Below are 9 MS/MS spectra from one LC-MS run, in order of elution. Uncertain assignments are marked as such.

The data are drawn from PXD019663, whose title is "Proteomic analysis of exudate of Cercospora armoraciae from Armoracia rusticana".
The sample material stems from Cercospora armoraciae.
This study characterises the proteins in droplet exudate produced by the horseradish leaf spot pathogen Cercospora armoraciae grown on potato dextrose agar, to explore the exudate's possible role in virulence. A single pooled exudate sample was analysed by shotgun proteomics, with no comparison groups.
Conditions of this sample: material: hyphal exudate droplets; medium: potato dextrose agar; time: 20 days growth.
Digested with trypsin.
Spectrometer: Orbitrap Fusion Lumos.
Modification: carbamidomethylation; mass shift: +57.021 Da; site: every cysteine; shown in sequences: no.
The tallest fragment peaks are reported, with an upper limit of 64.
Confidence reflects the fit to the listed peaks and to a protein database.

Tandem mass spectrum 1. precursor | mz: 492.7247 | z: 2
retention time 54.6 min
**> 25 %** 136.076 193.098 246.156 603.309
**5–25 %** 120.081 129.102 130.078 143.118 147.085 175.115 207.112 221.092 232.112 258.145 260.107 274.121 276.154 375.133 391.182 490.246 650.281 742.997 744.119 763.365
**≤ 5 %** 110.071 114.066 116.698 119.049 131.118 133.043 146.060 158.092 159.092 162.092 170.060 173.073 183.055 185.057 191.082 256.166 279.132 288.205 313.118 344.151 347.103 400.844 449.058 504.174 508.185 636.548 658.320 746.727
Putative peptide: GYICVDEK at M+1, probability 0.90
Fragment ions: 276.15 (y2 +EK), 391.18 (y3 +D), 490.25 (y4 +V), 650.28 (y5 +C), 763.37 (y6 +I), 221.09 (b2 +GY), 129.10 (y1-H2O), 258.15 (y2-H2O), 193.10 (a2), 232.11 (int. CV-CO), 260.11 (int. CV), 274.12 (int. IC), 375.13 (int. CVD), 504.17 (int. CVDE), 133.04 (imm(C(cam))), 136.08 (imm(Y))

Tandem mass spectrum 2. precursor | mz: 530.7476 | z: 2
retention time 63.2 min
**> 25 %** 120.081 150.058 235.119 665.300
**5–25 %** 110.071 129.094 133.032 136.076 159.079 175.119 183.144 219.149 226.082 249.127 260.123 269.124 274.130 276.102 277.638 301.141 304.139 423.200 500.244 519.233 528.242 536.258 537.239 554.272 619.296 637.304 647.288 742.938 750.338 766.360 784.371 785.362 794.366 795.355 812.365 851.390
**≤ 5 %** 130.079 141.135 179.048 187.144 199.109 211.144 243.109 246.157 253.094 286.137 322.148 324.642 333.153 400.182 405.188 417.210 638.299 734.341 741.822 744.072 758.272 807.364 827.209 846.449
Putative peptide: HPSTNQFVM, probability 0.99
Fragment ions: 150.06 (y1 +M), 249.13 (y2 +V), 638.30 (y5 +NQF), 235.12 (b2 +HP), 322.15 (b3 +S), 423.20 (b4 +T), 537.24 (b5 +N), 269.12 (b5++), 665.30 (b6 +Q), 333.15 (b6++), 812.37 (b7 +F), 304.14 (b3-H2O), 405.19 (b4-H2O), 519.23 (b5-H2O), 260.12 (b5-H2O++), 647.29 (b6-H2O), 324.64 (b6-NH3++), 794.37 (b7-H2O), 637.30 (a6), 784.37 (a7), 243.11 (int. NQ), 400.18 (int. PSTN), 528.24 (int. PSTNQ), 110.07 (imm(H)), 120.08 (imm(F))

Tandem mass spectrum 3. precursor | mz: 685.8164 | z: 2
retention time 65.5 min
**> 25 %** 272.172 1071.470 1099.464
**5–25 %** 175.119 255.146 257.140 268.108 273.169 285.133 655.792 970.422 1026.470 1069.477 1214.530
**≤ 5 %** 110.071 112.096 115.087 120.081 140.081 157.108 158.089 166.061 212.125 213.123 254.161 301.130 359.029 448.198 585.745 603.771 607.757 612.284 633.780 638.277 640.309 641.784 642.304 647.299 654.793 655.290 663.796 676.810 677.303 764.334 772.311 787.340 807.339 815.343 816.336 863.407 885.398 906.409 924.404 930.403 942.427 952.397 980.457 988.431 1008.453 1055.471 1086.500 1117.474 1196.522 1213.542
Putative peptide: unknown

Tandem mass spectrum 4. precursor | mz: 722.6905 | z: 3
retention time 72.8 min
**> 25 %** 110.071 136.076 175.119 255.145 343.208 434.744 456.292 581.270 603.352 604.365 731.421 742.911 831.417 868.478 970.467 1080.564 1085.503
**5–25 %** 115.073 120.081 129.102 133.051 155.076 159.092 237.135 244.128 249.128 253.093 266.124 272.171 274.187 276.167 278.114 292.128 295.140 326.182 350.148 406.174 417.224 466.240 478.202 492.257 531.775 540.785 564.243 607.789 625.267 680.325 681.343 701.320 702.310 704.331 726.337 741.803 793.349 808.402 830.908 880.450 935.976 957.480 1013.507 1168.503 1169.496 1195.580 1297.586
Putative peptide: GGYQVPRPDDPDHQFIAPR at M+1, probability 0.99
Fragment ions: 175.12 (y1 +R), 272.17 (y2 +P), 343.21 (y3 +A), 456.29 (y4 +I), 603.35 (y5 +F), 731.42 (y6 +Q), 868.48 (y7 +H), 434.74 (y7++), 492.26 (y8++ +D), 1080.56 (y9 +P), 540.79 (y9++), 1195.58 (y10 +D), 704.33 (y12++ +PD), 830.91 (y14++ +PR), 880.45 (y15++ +V), 278.11 (b3 +GGY), 406.17 (b4 +Q), 970.47 (b9), 1085.50 (b10 +D), 1297.59 (b12 +PD), 255.15 (y2-NH3), 326.18 (y3-NH3), 531.78 (y9-H2O++), 935.98 (y16-NH3++), 253.09 (int. DH), 266.12 (int. HQ), 292.13 (int. YQ), 350.15 (int. PDH), 466.24 (int. PRPD), 478.20 (int. PDHQ), 581.27 (int. PRPDD), 110.07 (imm(H)), 120.08 (imm(F)), 136.08 (imm(Y)), 831.42 (y14++ M+1)

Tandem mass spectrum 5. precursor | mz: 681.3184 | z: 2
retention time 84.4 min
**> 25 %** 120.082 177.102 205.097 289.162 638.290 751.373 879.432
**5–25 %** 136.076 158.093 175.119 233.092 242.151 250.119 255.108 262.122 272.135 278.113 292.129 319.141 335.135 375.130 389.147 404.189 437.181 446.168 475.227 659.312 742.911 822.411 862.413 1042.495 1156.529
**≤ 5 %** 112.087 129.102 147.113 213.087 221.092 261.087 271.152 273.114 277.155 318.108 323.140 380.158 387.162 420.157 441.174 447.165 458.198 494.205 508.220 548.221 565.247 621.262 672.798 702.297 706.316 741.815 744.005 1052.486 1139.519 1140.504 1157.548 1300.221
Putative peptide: GFNYGALYADNR at M+1, probability 0.99
Fragment ions: 175.12 (y1 +R), 289.16 (y2 +N), 404.19 (y3 +D), 475.23 (y4 +A), 638.29 (y5 +Y), 751.37 (y6 +L), 822.41 (y7 +A), 879.43 (y8 +G), 1042.50 (y9 +Y), 1156.53 (y10 +N), 205.10 (b2 +GF), 319.14 (b3 +N), 158.09 (y1-NH3), 271.15 (y2-H2O), 272.14 (y2-NH3), 387.16 (y3-NH3), 458.20 (y4-NH3), 621.26 (y5-NH3), 862.41 (y8-NH3), 1139.52 (y10-NH3), 706.32 (b7-NH3), 177.10 (a2), 221.09 (int. YG), 242.15 (int. GAL), 250.12 (int. NY-CO), 277.16 (int. LY), 278.11 (int. NY), 292.13 (int. YGA), 335.14 (int. NYG), 112.09 (imm(R-NH3)), 120.08 (imm(F)), 136.08 (imm(Y))

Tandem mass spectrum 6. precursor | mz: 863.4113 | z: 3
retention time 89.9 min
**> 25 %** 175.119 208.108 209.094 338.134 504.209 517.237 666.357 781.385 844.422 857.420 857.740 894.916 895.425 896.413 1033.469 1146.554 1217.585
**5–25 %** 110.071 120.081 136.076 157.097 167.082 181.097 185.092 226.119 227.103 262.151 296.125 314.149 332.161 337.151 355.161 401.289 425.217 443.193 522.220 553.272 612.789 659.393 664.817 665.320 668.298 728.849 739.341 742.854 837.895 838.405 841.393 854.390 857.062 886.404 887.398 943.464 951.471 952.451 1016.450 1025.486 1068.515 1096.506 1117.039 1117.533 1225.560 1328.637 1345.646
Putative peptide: QPEPSFLNSNQQALHDDLQYSR at M+1, probability 0.99
Fragment ions: 175.12 (y1 +R), 262.15 (y2 +S), 425.22 (y3 +Y), 553.27 (y4 +Q), 666.36 (y5 +L), 781.39 (y6 +D), 896.41 (y7 +D), 1033.47 (y8 +H), 517.24 (y8++), 1146.55 (y9 +L), 1217.59 (y10 +A), 1345.65 (y11 +Q), 837.90 (y14++ +SNQ), 894.92 (y15++ +N), 1068.52 (y18++ +SFL), 1117.04 (y19++ +P), 226.12 (b2 +QP), 355.16 (b3 +E), 1016.45 (y8-NH3), 1328.64 (y11-NH3), 664.82 (y11-NH3++), 728.85 (y12-NH3++), 886.40 (y15-NH3++), 208.11 (b2-H2O), 209.09 (b2-NH3), 337.15 (b3-H2O), 338.13 (b3-NH3), 522.22 (b5-NH3), 668.30 (b6-H2O), 895.43 (b8-H2O), 1096.51 (b10-H2O), 1225.56 (b11-NH3), 157.10 (int. PS-CO), 167.08 (int. PS-H2O), 185.09 (int. PS), 227.10 (int. PE), 314.15 (int. PSF-H2O), 332.16 (int. PSF), 110.07 (imm(H)), 120.08 (imm(F)), 136.08 (imm(Y)), 665.32 (y11-NH3++ M+1), 1117.53 (y19++ M+1)

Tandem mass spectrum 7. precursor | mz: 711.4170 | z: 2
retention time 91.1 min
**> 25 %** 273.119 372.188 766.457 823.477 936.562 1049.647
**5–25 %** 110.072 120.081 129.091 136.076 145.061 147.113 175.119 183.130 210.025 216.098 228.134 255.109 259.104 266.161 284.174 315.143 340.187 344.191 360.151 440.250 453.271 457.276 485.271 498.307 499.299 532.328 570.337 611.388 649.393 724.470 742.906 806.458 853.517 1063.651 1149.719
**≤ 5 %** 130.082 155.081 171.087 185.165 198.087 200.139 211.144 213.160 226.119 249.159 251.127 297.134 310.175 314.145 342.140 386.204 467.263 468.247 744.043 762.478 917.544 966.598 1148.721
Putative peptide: GSQVILGPVAGPLGR at M+1, probability 0.99
Fragment ions: 175.12 (y1 +R), 499.30 (y5), 570.34 (y6 +A), 766.46 (y8 +PV), 823.48 (y9 +G), 936.56 (y10 +L), 1049.65 (y11 +I), 1148.72 (y12 +V), 145.06 (b2 +GS), 273.12 (b3 +Q), 372.19 (b4 +V), 485.27 (b5 +I), 806.46 (y9-NH3), 255.11 (b3-H2O), 467.26 (b5-H2O), 468.25 (b5-NH3), 344.19 (a4), 457.28 (a5), 155.08 (int. GP), 185.17 (int. VI-CO), 198.09 (int. SQ-H2O), 200.14 (int. QV-CO), 211.14 (int. PL), 213.16 (int. VI), 216.10 (int. SQ), 226.12 (int. AGP), 228.13 (int. QV), 1149.72 (y12 M+1)

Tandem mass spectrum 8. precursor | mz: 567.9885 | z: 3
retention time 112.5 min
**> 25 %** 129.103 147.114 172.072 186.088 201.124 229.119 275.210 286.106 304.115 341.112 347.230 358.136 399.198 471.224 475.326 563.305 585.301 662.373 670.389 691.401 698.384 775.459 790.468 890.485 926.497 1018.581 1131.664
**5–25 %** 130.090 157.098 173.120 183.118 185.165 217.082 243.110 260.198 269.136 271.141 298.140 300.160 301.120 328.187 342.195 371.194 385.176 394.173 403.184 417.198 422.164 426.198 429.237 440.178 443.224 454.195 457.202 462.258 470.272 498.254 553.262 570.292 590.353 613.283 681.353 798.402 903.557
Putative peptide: VGNADIIDLVTDSIKK at M+1, probability 0.99
Fragment ions: 147.11 (y1 +K), 275.21 (y2 +K), 475.33 (y4 +SI), 590.35 (y5 +D), 691.40 (y6 +T), 790.47 (y7 +V), 903.56 (y8 +L), 1018.58 (y9 +D), 1131.66 (y10 +I), 157.10 (b2 +VG), 271.14 (b3 +N), 457.20 (b5 +AD), 570.29 (b6 +I), 798.40 (b8 +ID), 440.18 (b5-NH3), 553.26 (b6-NH3), 129.10 (a2), 243.11 (int. GNA), 286.11 (int. TDS-H2O), 304.12 (int. TDS), 328.19 (int. DLV), 358.14 (int. GNAD), 403.18 (int. VTDS), 417.20 (int. TDSI), 429.24 (int. DLVT)

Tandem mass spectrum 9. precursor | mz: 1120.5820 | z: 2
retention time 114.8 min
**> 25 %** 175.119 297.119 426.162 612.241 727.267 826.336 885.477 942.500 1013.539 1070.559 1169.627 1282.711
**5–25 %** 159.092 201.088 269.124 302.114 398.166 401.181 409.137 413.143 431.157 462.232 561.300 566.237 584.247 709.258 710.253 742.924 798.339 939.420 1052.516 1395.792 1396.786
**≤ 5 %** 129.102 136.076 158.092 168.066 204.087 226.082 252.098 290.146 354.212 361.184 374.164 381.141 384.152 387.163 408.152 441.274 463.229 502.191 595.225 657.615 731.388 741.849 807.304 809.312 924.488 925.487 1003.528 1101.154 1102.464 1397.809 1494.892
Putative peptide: QNAEWDVIIVGAGPGGIVTADR at M+2, probability 0.90; Q[Deamidated]NAEWDVIIVGAGPGGIVTADR at M+1, probability 0.05
The 1 Da shift has two readings: isotope or deamidation.
Fragment ions (best match): 175.12 (y1 +R), 290.15 (y2 +D), 361.18 (y3 +A), 462.23 (y4 +T), 561.30 (y5 +V), 885.48 (y9), 942.50 (y10 +G), 1013.54 (y11 +A), 1070.56 (y12 +G), 1169.63 (y13 +V), 1282.71 (y14 +I), 1395.79 (y15 +I), 158.09 (y1-NH3), 924.49 (y10-H2O), 226.08 (b2-NH3), 297.12 (b3-NH3), 426.16 (b4-NH3), 612.24 (b5-NH3), 727.27 (b6-NH3), 826.34 (b7-NH3), 939.42 (b8-NH3), 1052.52 (b9-NH3), 201.09 (int. AE), 269.12 (int. GPGG), 302.11 (int. WD), 401.18 (int. WDV), 413.14 (int. EWD-H2O), 431.16 (int. EWD), 502.19 (int. AEWD), 159.09 (imm(W)), 925.49 (y10-H2O M+1), 1396.79 (y15 M+1)